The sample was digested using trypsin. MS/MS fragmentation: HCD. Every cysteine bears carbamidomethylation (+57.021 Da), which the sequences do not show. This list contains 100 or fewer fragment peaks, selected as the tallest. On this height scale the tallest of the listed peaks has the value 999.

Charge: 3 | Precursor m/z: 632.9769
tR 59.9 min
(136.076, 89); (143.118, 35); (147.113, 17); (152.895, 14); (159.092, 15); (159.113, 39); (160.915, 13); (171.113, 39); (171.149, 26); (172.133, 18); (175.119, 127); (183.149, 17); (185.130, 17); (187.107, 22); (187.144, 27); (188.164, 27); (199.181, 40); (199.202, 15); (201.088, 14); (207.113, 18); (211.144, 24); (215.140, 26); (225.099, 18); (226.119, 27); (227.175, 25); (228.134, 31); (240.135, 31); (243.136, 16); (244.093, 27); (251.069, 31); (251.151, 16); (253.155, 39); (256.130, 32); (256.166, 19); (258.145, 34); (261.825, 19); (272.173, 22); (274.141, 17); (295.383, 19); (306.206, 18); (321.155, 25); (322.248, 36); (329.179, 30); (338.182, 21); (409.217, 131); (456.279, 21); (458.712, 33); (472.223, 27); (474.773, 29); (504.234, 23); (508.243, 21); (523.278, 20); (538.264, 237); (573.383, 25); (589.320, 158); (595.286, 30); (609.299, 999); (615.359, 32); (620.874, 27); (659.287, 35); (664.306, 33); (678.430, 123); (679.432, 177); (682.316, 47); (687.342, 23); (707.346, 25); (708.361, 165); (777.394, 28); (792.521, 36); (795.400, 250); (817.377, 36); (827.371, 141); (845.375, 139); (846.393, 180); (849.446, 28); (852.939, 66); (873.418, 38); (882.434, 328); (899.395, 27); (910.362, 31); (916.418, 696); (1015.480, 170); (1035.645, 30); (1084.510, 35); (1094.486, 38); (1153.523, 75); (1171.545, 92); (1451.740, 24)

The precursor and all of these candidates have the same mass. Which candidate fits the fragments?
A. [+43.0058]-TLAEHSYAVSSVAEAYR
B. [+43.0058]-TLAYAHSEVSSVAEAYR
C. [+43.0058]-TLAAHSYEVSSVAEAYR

Best fit: A
b and y ions with a match: 17 for A, 15 for B and 15 for C.

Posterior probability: 0.99
Fragment annotation: 136.08 -> imm. Y | 143.12 -> internal-AV-CO | 159.11 -> internal-VS-CO | 171.11 -> internal-AV | 175.12 -> y1 | 185.13 -> internal-LA | 187.11 -> internal-VS | 201.09 -> internal-AE | 225.10 -> internal-HS | 240.14 -> b2-H2O | 256.13 -> internal-VSS-H2O | 258.15 -> b2 | 274.14 -> internal-VSS | 321.16 -> y2-NH3 | 329.18 -> b3 | 338.18 -> y2 | 409.22 -> y3 | 458.71 -> b8 2+ | 508.24 -> b9 2+ | 538.26 -> y4 | 595.29 -> b5 | 609.30 -> y5 | 664.31 -> b6-H2O | 682.32 -> b6 | 708.36 -> y6 | 777.39 -> y7-H2O | 795.40 -> y7 | 827.37 -> b7-H2O | 845.38 -> b7 | 882.43 -> y8 | 916.42 -> b8 | 1015.48 -> b9 | 1084.51 -> b10-H2O | 1171.55 -> b11-H2O